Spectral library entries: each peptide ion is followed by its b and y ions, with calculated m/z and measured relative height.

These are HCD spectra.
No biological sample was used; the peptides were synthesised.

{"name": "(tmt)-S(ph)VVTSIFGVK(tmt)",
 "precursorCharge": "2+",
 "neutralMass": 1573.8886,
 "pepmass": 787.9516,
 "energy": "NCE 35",
 "peak_list": {"376.276": [100, "y1"], "397.169": [53, "b1"], "475.344": [18, "y2"], "496.237": [4, "b2"], "532.366": [65, "y3"], "595.305": [31, "b3"], "679.434": [77, "y4"], "696.353": [3, "b4"], "783.385": [2, "b5"], "792.518": [23, "y5"], "879.550": [36, "y6"], "896.469": [3, "b6"], "980.598": [48, "y7"], "1043.538": [6, "b7"], "1079.666": [30, "y8"], "1100.559": [3, "b8"], "1178.735": [19, "y9"], "1199.627": [6, "b9"]}}

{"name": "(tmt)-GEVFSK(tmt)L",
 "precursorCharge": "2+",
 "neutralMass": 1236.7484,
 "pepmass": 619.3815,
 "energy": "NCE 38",
 "peak_list": {"287.192": [26, "b1"], "416.234": [100, "b2"], "489.360": [26, "y2"], "515.303": [72, "b3"], "553.834": [55, "b6(2+)"], "576.392": [50, "y3"], "662.371": [49, "b4"], "723.460": [60, "y4"], "749.403": [33, "b5"], "822.529": [40, "y5"]}}

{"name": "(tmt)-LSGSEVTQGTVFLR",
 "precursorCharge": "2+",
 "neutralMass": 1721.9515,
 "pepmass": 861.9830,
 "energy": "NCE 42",
 "peak_list": {"175.119": [98, "y1"], "288.203": [15, "y2"], "343.254": [63, "b1"], "430.286": [25, "b2"], "435.271": [16, "y3"], "487.308": [13, "b3"], "534.340": [11, "y4"], "574.340": [27, "b4"], "635.388": [4, "y5"], "692.409": [14, "y6"], "703.382": [100, "b5"], "802.451": [53, "b6"], "820.468": [8, "y7"], "903.498": [27, "b7"], "921.515": [12, "y8"], "1020.584": [20, "y9"], "1031.557": [8, "b8"], "1088.578": [9, "b9"], "1149.626": [4, "y10"], "1189.626": [7, "b10"], "1236.658": [4, "y11"], "1293.680": [10, "y12"], "1380.712": [18, "y13"]}}

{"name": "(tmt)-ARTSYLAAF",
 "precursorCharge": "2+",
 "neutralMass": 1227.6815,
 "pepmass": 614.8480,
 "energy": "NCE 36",
 "peak_list": {"166.086": [45, "y1"], "237.123": [21, "y2"], "308.160": [1, "y3"], "323.198": [7, "b4(2+)"], "404.729": [24, "b5(2+)"], "457.308": [3, "b2"], "461.271": [61, "b6(2+)"], "496.790": [100, "b7(2+)"], "532.309": [41, "b8(2+)"], "645.388": [3, "b4"], "808.451": [25, "b5"], "921.536": [31, "b6"], "928.489": [1, "y8"], "992.573": [33, "b7"], "1063.610": [9, "b8"]}}

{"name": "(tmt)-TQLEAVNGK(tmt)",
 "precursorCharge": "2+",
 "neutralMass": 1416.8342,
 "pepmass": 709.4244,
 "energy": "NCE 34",
 "peak_list": {"331.218": [41, "b1"], "376.276": [15, "y1"], "433.297": [28, "y2"], "459.276": [40, "b2"], "547.340": [53, "y3"], "572.361": [30, "b3"], "646.409": [31, "y4"], "701.403": [100, "b4"], "717.446": [51, "y5"], "772.440": [39, "b5"], "846.488": [36, "y6"], "871.509": [36, "b6"], "959.572": [24, "y7"], "985.552": [15, "b7"], "1042.573": [9, "b8"], "1087.631": [21, "y8"]}}

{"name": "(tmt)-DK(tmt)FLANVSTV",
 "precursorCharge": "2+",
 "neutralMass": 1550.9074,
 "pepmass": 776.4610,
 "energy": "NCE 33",
 "peak_list": {"219.134": [5, "y2"], "306.166": [2, "y3"], "345.197": [5, "b1"], "517.326": [12, "b5(2+)"], "574.347": [59, "b6(2+)"], "604.366": [100, "y9(2+)"], "623.882": [42, "b7(2+)"], "667.398": [35, "b8(2+)"], "717.922": [14, "b9(2+)"], "849.523": [1, "b3"], "962.608": [2, "b4"], "1033.645": [2, "b5"], "1147.688": [3, "b6"], "1207.725": [2, "y9"], "1246.756": [2, "b7"]}}

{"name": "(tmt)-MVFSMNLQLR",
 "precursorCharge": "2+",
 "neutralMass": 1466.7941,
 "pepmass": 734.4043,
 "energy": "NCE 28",
 "peak_list": {"175.119": [64, "y1"], "361.211": [100, "b1"], "460.279": [81, "b2"], "607.348": [47, "b3"], "694.380": [42, "b4"], "774.429": [18, "y6"], "825.420": [25, "b5"], "861.461": [46, "y7"], "939.463": [47, "b6"], "1008.530": [74, "y8"], "1052.547": [36, "b7"], "1107.598": [69, "y9"], "1180.606": [47, "b8"], "1293.690": [36, "b9"]}}

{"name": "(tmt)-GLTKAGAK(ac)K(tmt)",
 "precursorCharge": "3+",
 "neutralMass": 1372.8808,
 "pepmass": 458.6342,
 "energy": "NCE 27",
 "peak_list": {"273.694": [36, "y2(2+)"], "309.213": [22, "y3(2+)"], "315.213": [7, "b4(2+)"], "337.724": [23, "y4(2+)"], "350.731": [9, "b5(2+)"], "373.242": [20, "y5(2+)"], "376.276": [100, "y1"], "379.242": [7, "b6(2+)"], "414.761": [8, "b7(2+)"], "499.813": [6, "b8(2+)"], "546.381": [70, "y2"], "617.418": [40, "y3"], "629.418": [13, "b4"], "674.440": [65, "y4"], "700.456": [22, "b5"], "745.477": [26, "y5"], "757.477": [7, "b6"], "828.514": [5, "b7"]}}

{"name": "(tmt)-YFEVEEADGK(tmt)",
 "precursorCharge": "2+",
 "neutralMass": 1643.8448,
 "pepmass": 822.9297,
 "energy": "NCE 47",
 "peak_list": {"376.276": [13, "y1"], "393.234": [100, "b1"], "433.297": [72, "y2"], "540.302": [38, "b2"], "548.324": [8, "y3"], "619.361": [8, "y4"], "669.345": [59, "b3"], "748.404": [4, "y5"], "768.413": [11, "b4"], "877.446": [2, "y6"], "897.456": [8, "b5"], "976.515": [1, "y7"], "1026.498": [3, "b6"], "1212.562": [1, "b8"]}}

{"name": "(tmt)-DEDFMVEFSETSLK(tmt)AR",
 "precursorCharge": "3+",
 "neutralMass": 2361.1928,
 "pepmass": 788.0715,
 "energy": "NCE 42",
 "peak_list": {"175.119": [28, "y1"], "246.156": [6, "y2"], "302.211": [2, "y3(2+)"], "345.197": [26, "b1"], "402.269": [4, "y5(2+)"], "452.793": [11, "y6(2+)"], "474.240": [13, "b2"], "560.830": [3, "y8(2+)"], "589.267": [100, "b3"], "603.414": [4, "y3"], "634.364": [7, "y9(2+)"], "698.885": [4, "y10(2+)"], "716.498": [3, "y4"], "736.335": [75, "b4"], "748.420": [4, "y11(2+)"], "803.530": [6, "y5"], "813.940": [3, "y12(2+)"], "867.376": [71, "b5"], "904.578": [13, "y6"], "966.444": [21, "b6"], "1033.620": [8, "y7"], "1095.487": [18, "b7"], "1120.652": [13, "y8"], "1242.555": [4, "b8"], "1267.721": [11, "y9"], "1396.763": [6, "y10"]}}

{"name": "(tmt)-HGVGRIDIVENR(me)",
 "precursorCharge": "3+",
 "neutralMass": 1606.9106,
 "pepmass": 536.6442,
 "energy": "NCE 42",
 "peak_list": {"184.118": [6, "b1(2+)"], "189.135": [98, "y1"], "212.629": [5, "b2(2+)"], "290.674": [4, "b4(2+)"], "303.178": [79, "y2"], "367.229": [21, "b1"], "368.724": [24, "b5(2+)"], "424.251": [20, "b2"], "425.266": [5, "b6(2+)"], "432.220": [14, "y3"], "482.780": [100, "b7(2+)"], "514.796": [5, "y8(2+)"], "523.319": [15, "b3"], "531.289": [34, "y4"], "539.322": [19, "b8(2+)"], "580.340": [13, "b4"], "588.856": [12, "b9(2+)"], "621.352": [21, "y11(2+)"], "644.373": [62, "y5"], "653.377": [14, "b10(2+)"], "710.399": [11, "b11(2+)"], "759.400": [29, "y6"], "872.484": [16, "y7"]}}

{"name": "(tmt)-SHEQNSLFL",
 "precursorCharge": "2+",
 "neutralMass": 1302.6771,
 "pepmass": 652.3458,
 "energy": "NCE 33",
 "peak_list": {"279.170": [18, "y2"], "317.202": [1, "b1"], "356.185": [18, "b4(2+)"], "413.206": [41, "b5(2+)"], "454.261": [9, "b2"], "456.722": [100, "b6(2+)"], "513.264": [11, "b7(2+)"], "583.304": [11, "b3"], "586.799": [3, "b8(2+)"], "711.362": [6, "b4"], "825.405": [5, "b5"], "912.437": [8, "b6"], "1025.521": [6, "b7"]}}